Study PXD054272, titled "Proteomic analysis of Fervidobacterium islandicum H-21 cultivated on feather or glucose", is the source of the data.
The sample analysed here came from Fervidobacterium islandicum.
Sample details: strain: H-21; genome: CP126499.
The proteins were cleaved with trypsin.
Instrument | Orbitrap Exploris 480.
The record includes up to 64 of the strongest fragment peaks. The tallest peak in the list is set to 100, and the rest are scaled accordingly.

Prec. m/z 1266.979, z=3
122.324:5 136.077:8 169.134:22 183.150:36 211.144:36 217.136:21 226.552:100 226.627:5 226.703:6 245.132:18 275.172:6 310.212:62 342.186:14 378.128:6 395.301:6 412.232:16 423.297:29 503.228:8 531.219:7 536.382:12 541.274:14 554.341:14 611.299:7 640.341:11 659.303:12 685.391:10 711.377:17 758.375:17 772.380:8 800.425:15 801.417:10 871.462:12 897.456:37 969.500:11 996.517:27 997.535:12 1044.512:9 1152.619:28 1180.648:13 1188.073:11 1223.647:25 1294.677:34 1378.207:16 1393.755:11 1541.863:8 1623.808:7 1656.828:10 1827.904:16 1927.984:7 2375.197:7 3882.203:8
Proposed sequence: IMPIVIFDDPALVGGNGYVGDDFVAAGIVWAVDHGAK - 90%
Monoisotopic mass: 3797.9127 Da
Cleavages seen: 12 of 36
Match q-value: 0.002
Protein match: S8 family serine peptidase (NA23_06745, A0AAI8GDG2)
Residues: 253-289
Protein's organism: Fervidobacterium islandicum
Neutral mass: 3797.915 Da
Residues whose order the peaks leave open: I1-M2, I4-V5, I6-D9, P10-V13, G14-V19, G20-F23, G27-D33, G35-K37
Annotated peaks:
ion	m/z
y3	275.172
y4	412.232
y11	1152.619
y12	1223.647
y13	1294.677
y14	1393.755
y18	1827.904
y24++	1188.073
y28++	1378.207
b2	245.132
b3	342.186
b5	554.341
a2	217.136
int PIV	310.212
int FDD	378.128
int PIVI	423.297
int PIVIFD	685.391
immonium Y	136.077